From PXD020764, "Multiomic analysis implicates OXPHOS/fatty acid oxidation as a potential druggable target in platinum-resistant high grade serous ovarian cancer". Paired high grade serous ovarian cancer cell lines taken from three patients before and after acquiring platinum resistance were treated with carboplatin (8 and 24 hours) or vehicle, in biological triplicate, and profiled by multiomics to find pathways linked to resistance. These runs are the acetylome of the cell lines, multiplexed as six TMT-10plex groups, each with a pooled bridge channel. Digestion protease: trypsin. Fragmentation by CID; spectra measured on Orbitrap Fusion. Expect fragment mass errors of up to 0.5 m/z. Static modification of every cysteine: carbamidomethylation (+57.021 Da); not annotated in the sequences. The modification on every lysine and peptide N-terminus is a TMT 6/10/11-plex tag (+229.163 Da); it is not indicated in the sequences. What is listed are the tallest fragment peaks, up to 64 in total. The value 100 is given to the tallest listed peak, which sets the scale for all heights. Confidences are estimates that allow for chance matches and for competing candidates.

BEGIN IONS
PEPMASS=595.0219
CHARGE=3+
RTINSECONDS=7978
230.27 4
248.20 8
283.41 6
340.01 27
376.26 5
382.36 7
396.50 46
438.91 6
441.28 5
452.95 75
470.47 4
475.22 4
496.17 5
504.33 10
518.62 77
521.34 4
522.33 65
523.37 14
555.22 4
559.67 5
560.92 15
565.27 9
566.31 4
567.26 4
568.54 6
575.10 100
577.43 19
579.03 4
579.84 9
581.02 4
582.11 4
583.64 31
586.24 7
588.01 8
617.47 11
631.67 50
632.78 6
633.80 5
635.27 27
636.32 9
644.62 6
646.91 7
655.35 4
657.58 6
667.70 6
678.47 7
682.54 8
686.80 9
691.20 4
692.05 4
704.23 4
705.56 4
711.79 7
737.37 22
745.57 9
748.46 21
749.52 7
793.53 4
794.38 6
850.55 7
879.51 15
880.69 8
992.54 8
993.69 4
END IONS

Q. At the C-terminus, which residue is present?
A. Arginine, R.

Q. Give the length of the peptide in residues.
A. It contains 13 residues.

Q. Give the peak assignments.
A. 340.01 -> b_4^2; 396.50 -> b_5^2; 452.95 -> b_6^2; 504.33 -> y_4-H2O; 518.62 -> b_7^2; 522.33 -> y_4; 523.37 -> y_4 M+1; 565.27 -> b_3; 566.31 -> b_3 M+1; 575.10 -> b_8^2; 631.67 -> b_9^2; 635.27 -> y_5; 636.32 -> y_5 M+1; 748.46 -> y_6; 749.52 -> y_6 M+1; 879.51 -> y_7; 880.69 -> y_7 M+1; 992.54 -> y_8; 993.69 -> y_8 M+1

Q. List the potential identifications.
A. TPHLLLMLLPSYR
Probability: 99%

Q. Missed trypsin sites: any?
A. Zero missed sites.